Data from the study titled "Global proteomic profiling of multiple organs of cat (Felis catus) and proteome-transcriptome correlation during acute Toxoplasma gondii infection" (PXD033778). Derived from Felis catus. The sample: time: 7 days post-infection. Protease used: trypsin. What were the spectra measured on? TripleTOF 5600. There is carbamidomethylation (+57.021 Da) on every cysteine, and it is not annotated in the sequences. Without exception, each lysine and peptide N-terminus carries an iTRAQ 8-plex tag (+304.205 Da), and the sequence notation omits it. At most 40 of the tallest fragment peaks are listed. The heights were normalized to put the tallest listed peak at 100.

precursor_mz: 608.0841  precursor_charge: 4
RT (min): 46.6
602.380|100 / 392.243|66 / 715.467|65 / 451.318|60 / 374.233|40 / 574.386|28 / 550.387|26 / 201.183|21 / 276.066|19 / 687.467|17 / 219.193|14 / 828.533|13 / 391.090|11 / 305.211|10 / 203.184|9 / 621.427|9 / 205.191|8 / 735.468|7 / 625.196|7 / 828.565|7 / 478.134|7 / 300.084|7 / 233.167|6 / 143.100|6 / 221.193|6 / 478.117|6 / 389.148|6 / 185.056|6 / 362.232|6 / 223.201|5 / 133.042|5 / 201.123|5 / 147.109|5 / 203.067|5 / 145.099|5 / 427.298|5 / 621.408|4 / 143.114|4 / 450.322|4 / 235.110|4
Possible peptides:
#1 SPLIIFSDCDLENAVK, confident
PTMs: only the fixed ones
Calculated monoisotopic mass: 2428.3133 Da
Matched intensity: 69%
Cleavages seen: 8 of 15
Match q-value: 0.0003
Protein: Aldehyde dehydrogenase domain-containing protein (ALDH9A1, A0ABI7W1L9)
Taxon: Felis catus
Measured neutral mass: 2428.307 Da
Peak assignments:
602.380: b3
392.243: b1
715.467: b4
451.318: y1
574.386: a3
550.387: y2
276.066: internal DC
687.467: a4
391.090: internal DCD
305.211: whole tag
621.427: y3
735.468: y4
828.565: b5
389.148: internal CDL
185.056: internal SD-H2O
133.042: C(cam) immonium
203.067: internal SD